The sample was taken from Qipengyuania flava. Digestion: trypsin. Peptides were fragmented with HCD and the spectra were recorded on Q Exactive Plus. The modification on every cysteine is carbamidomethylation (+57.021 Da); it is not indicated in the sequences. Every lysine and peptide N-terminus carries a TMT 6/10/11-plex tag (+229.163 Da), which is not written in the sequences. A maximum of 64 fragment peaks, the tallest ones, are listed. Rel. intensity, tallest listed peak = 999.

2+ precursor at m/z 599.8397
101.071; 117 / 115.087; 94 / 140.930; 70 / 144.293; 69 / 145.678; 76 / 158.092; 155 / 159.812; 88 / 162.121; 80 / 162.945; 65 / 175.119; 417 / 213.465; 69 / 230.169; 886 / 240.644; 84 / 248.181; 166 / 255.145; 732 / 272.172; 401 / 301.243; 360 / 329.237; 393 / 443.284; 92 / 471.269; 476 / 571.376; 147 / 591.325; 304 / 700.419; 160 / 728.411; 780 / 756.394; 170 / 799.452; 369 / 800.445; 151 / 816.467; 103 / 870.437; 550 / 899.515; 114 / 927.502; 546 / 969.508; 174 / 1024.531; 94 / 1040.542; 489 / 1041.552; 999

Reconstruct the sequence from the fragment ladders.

The precursor appears at m/z 599.8397 with charge 2+; its neutral mass is 1197.665 Da.

y ladder (C-terminus first), start = water + proton (19.018):
y1 175.119: +156.101 = R
y2 272.172: +97.053 = P
y4 471.269: +199.097 = a gap that may be A + Q (this step gives no order)
y? 756.394: +285.125 = a gap that may be E + R (this step gives no order)
y? 870.437: +114.043 = N
Last y ion to whole peptide (MH+): 328.24 = V with the terminal +229.16

b series, reading in from the N-terminus, initial value a proton (1.007):
b1 329.237: +328.230 = V with the terminal +229.16
b2 443.284: +114.047 = N
b? 728.411: +285.127 = a gap that may be E + R (this step gives no order)
b? 799.452: +71.041 = A
b? 927.502: +128.050 = Q
MH+ minus water minus the last b ion: 253.16 = a gap that may be P + R (this step gives no order)

The steps fix VN[285.127]AQPR, where a mass stands for residues that they leave open.

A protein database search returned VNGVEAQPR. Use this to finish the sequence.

- GVE: calculated 285.132, observed 285.127
Whole peptide: calculated 1197.667 Da, measured 1197.665.

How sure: very strong, 99%
Peak labels: 175.119 is y1, 272.172 is y2, 471.269 is y4, 756.394 is y7, 870.437 is y8, 329.237 is b1, 443.284 is b2, 728.411 is b5, 799.452 is b6, 927.502 is b7, 158.092 is y1-NH3, 255.145 is y2-NH3, 301.243 is a1, 700.419 is a5, 899.515 is a7, 591.325 is parent-NH3(2+), 101.071 is Q immonium, 230.169 is whole tag